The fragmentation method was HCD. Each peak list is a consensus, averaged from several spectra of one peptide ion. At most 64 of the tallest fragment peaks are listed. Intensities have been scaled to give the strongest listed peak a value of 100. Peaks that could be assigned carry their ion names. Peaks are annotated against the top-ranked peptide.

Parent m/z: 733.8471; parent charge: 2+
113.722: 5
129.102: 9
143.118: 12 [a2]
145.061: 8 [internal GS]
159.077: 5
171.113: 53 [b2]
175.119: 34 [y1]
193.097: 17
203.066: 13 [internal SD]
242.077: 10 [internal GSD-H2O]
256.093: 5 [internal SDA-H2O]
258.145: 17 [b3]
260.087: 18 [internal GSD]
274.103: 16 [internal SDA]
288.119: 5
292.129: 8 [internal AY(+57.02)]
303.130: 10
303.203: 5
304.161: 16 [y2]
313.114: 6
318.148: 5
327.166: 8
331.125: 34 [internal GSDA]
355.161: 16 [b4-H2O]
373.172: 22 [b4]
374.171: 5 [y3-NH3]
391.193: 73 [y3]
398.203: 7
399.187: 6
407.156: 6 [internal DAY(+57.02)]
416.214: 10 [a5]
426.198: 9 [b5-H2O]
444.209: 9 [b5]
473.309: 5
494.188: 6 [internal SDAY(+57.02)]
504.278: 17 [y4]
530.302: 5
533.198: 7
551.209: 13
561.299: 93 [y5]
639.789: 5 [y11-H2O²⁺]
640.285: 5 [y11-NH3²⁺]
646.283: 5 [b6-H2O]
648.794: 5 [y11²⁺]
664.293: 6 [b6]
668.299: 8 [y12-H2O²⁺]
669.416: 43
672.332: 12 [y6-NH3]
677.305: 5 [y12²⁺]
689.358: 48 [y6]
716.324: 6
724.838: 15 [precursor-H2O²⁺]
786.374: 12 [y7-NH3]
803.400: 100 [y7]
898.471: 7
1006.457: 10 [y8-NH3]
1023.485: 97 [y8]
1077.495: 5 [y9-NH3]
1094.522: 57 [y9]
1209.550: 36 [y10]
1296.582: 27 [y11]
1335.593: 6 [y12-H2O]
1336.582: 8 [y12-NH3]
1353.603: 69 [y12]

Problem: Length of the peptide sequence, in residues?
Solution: Residues: 13.

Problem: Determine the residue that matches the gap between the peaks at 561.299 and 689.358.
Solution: The gap amounts to 128.059; the matching residue is glutamine (Q) at residue mass 128.059.

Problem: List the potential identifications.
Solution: IGSDAY(+57.02)NQGLSER
Est. probability: 0.99